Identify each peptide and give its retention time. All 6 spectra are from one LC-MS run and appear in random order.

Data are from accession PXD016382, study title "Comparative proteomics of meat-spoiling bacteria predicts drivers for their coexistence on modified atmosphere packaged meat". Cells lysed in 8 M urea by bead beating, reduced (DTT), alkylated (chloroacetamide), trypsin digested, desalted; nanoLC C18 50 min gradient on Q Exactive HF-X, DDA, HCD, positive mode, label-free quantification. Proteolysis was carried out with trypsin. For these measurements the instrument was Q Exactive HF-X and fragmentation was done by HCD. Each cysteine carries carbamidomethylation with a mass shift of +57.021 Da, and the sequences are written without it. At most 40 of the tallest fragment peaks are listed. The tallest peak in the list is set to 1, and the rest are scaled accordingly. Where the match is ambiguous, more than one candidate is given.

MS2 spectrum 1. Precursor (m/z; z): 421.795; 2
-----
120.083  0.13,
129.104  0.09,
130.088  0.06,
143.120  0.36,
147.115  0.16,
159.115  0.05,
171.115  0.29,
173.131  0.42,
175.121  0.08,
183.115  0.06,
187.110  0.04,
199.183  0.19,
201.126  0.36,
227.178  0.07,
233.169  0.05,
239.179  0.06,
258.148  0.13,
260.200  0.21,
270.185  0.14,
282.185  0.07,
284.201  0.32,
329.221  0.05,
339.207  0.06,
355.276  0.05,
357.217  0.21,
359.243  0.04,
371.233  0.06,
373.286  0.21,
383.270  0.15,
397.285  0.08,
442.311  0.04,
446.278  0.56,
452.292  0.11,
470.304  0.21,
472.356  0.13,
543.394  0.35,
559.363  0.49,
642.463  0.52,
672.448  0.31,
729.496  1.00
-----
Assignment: ISVAVLIK
Chance of being right: 99%
Next best: none close
Matched peaks: {"y1-H2O": 129.104, "y1-NH3": 130.088, "internal-VA-CO": 143.120, "y1": 147.115, "internal-SV-CO": 159.115, "internal-VA": 171.115, "a2": 173.131, "b2-H2O": 183.115, "internal-SV": 187.110, "internal-LI-CO": 199.183, "b2": 201.126, "internal-LI": 227.178, "internal-SVA": 258.148, "y2": 260.200, "internal-VAV": 270.185, "b3-H2O": 282.185, "internal-AVL": 284.201, "y3-H2O": 355.276, "internal-SVAV": 357.217, "b4": 371.233, "y3": 373.286, "internal-VAVL": 383.270, "internal-AVLI": 397.285, "a5": 442.311, "b5-H2O": 452.292, "b5": 470.304, "y4": 472.356, "y5": 543.394, "y6": 642.463, "y7": 729.496}
RT: 50.9 min

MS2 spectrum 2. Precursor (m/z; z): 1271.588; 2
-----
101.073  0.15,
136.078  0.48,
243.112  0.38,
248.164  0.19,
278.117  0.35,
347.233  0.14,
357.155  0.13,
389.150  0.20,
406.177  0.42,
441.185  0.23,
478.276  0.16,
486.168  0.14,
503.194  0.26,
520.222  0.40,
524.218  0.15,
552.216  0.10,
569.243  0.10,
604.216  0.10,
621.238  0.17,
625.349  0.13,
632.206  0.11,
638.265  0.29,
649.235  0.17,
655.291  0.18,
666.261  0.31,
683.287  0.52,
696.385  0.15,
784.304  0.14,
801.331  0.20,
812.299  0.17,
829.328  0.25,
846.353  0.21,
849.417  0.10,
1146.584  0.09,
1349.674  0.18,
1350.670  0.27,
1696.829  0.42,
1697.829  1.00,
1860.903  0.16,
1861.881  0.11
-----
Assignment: YNQNYYPSYGFANTYAFMVTK
Chance of being right: 99%
Next best: none close
Matched peaks: {"immonium Q": 101.073, "immonium Y": 136.078, "internal-NQ": 243.112, "y2": 248.164, "b2": 278.117, "y3": 347.233, "internal-NQN": 357.155, "b3-NH3": 389.150, "b3": 406.177, "internal-NYY": 441.185, "y4": 478.276, "b4-NH3": 503.194, "b4": 520.222, "internal-QNYY": 569.243, "y5": 625.349, "a5": 655.291, "b5-NH3": 666.261, "b5": 683.287, "y6": 696.385, "b6-NH3": 829.328, "b6": 846.353, "y12": 1349.674, "y12 iso1": 1350.670, "y15": 1696.829}
RT: 58.4 min

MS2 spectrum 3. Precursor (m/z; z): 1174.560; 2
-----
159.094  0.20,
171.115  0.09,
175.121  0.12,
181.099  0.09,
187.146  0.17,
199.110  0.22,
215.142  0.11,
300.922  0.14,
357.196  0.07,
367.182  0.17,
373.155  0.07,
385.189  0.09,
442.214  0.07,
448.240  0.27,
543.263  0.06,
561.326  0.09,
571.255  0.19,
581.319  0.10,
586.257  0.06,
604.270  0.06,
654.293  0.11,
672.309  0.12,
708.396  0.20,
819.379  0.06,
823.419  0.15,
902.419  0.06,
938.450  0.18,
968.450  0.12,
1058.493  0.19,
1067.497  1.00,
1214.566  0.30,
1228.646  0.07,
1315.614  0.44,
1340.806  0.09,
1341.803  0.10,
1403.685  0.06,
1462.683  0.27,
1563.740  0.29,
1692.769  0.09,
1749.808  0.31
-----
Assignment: TLPTWGETFTFEDDFICLR
Chance of being right: 99%
Next best: none close
Matched peaks: {"immonium W": 159.094, "internal-PT-CO": 171.115, "y1": 175.121, "internal-PT-H2O": 181.099, "a2": 187.146, "internal-PT": 199.110, "b2": 215.142, "internal-PTW-H2O": 367.182, "internal-WGE": 373.155, "internal-PTW": 385.189, "internal-PTWG": 442.214, "y3": 448.240, "y4": 561.326, "internal-PTWGE": 571.255, "b5-H2O": 581.319, "internal-PTWGET": 672.309, "y5": 708.396, "y6": 823.419, "y7": 938.450, "y15²⁺": 968.450, "y17-H2O²⁺": 1058.493, "y8": 1067.497, "y9": 1214.566, "y10": 1315.614, "y11": 1462.683, "y12": 1563.740, "y13": 1692.769, "y14": 1749.808}
RT: 66.7 min

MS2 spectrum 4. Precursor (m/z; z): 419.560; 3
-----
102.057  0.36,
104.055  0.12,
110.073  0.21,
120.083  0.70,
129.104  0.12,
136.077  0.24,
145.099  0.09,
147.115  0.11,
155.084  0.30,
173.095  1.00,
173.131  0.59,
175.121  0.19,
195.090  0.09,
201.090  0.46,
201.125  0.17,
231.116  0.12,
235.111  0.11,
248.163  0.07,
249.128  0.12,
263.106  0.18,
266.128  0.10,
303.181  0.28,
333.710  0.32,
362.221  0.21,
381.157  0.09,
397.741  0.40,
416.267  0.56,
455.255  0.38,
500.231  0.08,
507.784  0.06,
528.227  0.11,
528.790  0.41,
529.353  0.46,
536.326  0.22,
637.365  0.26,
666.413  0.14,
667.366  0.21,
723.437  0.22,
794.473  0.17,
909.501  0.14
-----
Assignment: AEFDAGHILGAR
Chance of being right: 90%
Next best: none close
Matched peaks: {"immonium E": 102.057, "immonium H": 110.073, "immonium F": 120.083, "a2": 173.095, "y1": 175.121, "internal-GH": 195.090, "b2": 201.090, "internal-FD-CO": 235.111, "internal-FD": 263.106, "internal-AGH": 266.128, "y3": 303.181, "y6²⁺": 333.710, "y7²⁺": 362.221, "internal-DAGH": 381.157, "y8²⁺": 397.741, "y4": 416.267, "y9²⁺": 455.255, "y10²⁺": 528.790, "y5": 529.353, "y6": 666.413, "y7": 723.437, "y8": 794.473, "y9": 909.501}
RT: 44.0 min

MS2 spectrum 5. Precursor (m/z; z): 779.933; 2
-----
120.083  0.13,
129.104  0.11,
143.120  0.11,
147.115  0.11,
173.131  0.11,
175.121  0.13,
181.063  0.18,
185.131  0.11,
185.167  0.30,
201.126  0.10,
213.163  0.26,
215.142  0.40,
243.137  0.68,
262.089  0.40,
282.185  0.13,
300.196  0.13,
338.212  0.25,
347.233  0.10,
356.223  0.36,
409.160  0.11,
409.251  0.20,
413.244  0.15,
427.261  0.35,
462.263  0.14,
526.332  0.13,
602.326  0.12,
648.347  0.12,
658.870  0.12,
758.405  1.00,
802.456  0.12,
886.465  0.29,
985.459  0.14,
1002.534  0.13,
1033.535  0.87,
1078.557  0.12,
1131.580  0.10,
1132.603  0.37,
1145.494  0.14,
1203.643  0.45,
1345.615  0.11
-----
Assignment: ELIAVFQPHTFTR
Chance of being right: 99%
Next best: none close
Matched peaks: {"immonium F": 120.083, "y1": 175.121, "internal-IA": 185.131, "a2": 215.142, "b2": 243.137, "b3-H2O": 338.212, "b3": 356.223, "b4-H2O": 409.251, "b4": 427.261, "b5": 526.332, "y10²⁺": 602.326, "y11²⁺": 658.870, "y6": 758.405, "y7": 886.465, "y8": 1033.535, "y9": 1132.603, "y10": 1203.643}
RT: 51.7 min

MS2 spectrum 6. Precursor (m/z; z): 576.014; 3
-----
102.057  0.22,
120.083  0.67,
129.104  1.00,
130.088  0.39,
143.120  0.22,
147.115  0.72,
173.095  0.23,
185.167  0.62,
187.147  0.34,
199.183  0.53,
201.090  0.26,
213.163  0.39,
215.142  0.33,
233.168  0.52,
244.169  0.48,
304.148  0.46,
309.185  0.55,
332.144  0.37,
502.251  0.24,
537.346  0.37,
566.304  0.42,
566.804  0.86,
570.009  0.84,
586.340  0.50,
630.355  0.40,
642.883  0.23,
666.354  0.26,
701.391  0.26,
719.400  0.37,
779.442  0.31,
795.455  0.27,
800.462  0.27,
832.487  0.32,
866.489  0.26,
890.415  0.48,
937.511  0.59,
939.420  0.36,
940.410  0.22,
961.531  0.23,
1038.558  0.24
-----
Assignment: EAIKLPIEIEKDTVK
Chance of being right: 99%
Next best: none close
Matched peaks: {"a1": 102.057, "y1-H2O": 129.104, "y1-NH3": 130.088, "y1": 147.115, "a2": 173.095, "b2": 201.090, "b5-H2O": 537.346, "prec-H2O³⁺": 570.009, "y10²⁺": 586.340, "y11²⁺": 642.883, "y6-H2O": 701.391, "y6": 719.400, "y7": 832.487, "y8": 961.531}
RT: 47.2 min